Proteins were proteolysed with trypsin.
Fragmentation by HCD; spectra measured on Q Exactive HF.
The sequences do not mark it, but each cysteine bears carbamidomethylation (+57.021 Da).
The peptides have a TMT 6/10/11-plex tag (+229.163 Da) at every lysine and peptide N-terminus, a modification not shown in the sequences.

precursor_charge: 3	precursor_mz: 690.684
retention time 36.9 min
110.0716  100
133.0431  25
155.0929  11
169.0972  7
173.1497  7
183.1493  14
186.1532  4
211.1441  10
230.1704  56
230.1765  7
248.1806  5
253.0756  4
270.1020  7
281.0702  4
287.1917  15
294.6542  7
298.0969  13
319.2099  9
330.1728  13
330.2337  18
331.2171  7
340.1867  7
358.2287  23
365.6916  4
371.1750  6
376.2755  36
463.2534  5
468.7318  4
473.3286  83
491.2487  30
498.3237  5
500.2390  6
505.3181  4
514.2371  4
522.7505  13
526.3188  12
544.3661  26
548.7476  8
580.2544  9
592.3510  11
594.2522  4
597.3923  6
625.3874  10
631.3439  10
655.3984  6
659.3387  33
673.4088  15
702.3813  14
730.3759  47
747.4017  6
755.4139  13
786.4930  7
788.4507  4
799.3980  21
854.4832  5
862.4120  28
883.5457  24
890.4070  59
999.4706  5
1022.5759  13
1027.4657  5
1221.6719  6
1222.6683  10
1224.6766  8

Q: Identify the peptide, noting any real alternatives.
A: TCPAACHCPLEAPK
Estimated probability: 99%

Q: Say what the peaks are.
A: imm. H (110.07), y2 (473.33), b6 (890.41), whole tag (230.17), b5 (730.38), y1 (376.28), b4 (659.34), b2 (491.25), a6 (862.41), y3 (544.37), imm. C(cam) (133.04), y6 (883.55), y4 (673.41), internal PL-CO (183.15), a5 (702.38), internal CH (298.10), internal PL (211.14), a4 (631.34), b1 (331.22), internal PA (169.10), internal PLE (340.19), internal CH-CO (270.10), y5 (786.49), internal CPL (371.18), y4-H2O (655.40), a7 (999.47), b7 (1027.47), a2 (463.25), b8++ (594.25), b7++ (514.24)

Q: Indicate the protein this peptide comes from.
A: CCN family member 1 (CCN1, O00622), residues 25 to 38.

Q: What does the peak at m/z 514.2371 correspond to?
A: m/z 514.2371 is assigned as b7++, that is, the first 7 residues (TCPAACH), charge 2+.